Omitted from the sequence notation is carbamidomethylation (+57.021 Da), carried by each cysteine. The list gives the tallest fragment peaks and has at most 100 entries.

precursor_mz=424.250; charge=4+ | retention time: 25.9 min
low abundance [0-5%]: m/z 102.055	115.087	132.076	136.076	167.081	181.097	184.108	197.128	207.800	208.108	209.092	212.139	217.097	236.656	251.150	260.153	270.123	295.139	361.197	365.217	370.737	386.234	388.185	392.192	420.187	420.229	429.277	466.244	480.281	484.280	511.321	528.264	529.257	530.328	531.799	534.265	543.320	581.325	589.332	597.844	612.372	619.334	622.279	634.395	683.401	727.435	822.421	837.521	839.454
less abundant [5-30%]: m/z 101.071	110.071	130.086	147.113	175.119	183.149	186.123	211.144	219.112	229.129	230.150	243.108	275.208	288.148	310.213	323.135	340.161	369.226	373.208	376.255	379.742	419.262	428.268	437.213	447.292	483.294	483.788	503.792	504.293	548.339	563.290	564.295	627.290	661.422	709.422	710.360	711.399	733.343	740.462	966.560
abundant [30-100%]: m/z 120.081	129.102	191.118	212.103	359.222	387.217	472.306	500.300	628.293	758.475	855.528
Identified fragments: {"y1": 147.113, "y2": 275.208, "y3": 376.255, "y4": 447.292, "y5": 548.339, "y6": 661.422, "y7": 758.475, "y7²⁺": 379.742, "y8": 855.528, "y8²⁺": 428.268, "y11²⁺": 597.844, "b2": 288.148, "b3": 387.217, "b4": 500.300, "b6": 711.399, "b7": 839.454, "b7²⁺": 420.229, "y1-H2O": 129.102, "y1-NH3": 130.086, "y4-H2O": 429.277, "y5-H2O": 530.328, "y7-H2O": 740.462, "y7-H2O²⁺": 370.737, "y8-H2O": 837.521, "y8-H2O²⁺": 419.262, "y9-NH3": 966.560, "y9-H2O²⁺": 483.294, "y9-NH3²⁺": 483.788, "y11-NH3²⁺": 589.332, "b7-NH3": 822.421, "a2": 260.153, "a3": 359.222, "a4": 472.306, "a6": 683.401, "int IP-CO": 183.149, "int PN-CO": 184.108, "int IP": 211.144, "int PN": 212.103, "int TK-H2O": 212.139, "int TK": 230.150, "int NQ": 243.108, "int VIP": 310.213, "int PNQ": 340.161, "int PNQP": 437.213, "int PPLTA": 480.281, "int PNQPP": 534.265, "int PPLTAT": 581.325, "int PLTATK": 612.372, "immonium Q": 101.071}
Peptide matches:
  RMVIPNQPPLTATKK - 99%
PTMs: none; Calculated monoisotopic mass: 1692.9709 Da; Backbone bonds with an ion: 12 of 14; Source protein: Lipoma-preferred partner (LPP, Q93052); Neutral mass: 1692.971 Da; Residues whose order the peaks leave open: R1-M2, P5-N6

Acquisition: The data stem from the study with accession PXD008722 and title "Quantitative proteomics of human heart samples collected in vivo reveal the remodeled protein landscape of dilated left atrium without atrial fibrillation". The analysed material came from Homo sapiens. Conditions of this sample: material: right atrium biopsy; clinical group: mitral valve regurgitation; fraction: 6. Protease: trypsin. Spectra were recorded on Q Exactive using HCD fragmentation.